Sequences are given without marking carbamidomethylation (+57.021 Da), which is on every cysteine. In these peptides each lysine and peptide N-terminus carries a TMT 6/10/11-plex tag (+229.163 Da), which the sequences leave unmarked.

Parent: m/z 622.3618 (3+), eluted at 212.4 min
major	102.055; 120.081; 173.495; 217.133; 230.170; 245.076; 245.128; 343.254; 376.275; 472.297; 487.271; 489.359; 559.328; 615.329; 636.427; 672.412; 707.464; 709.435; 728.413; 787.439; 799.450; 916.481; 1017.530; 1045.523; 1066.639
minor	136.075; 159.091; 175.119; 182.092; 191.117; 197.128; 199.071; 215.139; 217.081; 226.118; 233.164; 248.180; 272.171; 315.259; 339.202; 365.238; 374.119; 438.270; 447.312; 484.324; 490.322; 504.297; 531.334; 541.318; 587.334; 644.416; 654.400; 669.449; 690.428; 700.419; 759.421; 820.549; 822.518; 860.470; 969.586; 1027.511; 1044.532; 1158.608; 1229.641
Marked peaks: y1 +K 376.275 | y2 +L 489.359 | y3 +F 636.427 | y4 +A 707.464 | y5 +I 820.549 | b1 +I 343.254 | b2 +E 472.297 | b3 +S 559.328 | b4 +L 672.412 | b5 +N[Deamidated] 787.439 | b6 +E 916.481 | b7 +E 1045.523 | b8 +I 1158.608 | b9 +A 1229.641 | b3-H2O 541.318 | b4-H2O 654.400 | b7-H2O 1027.511 | a1 315.259 | a3 531.334 | a4 644.416 | a7 1017.530 | internal ES-H2O 199.071 | internal ES 217.081 | internal N[Deamidated]E 245.076 | internal N[Deamidated]EE 374.119 | E immonium 102.055 | F immonium 120.081 | intact tag 230.170
Putative IDs:
- IESLN[Deamidated]EEIAFLK: 90%
- IESLN[Deamidated]EELAFLK: 10%
Mods: deamidation on N5
Precursor mass error: +2.0 ppm
Backbone bonds with an ion: 11 of 11
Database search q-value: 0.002

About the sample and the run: The sample material stems from Sus scrofa domesticus. Digest: trypsin. Fragment spectra were generated by HCD and measured on Orbitrap Fusion.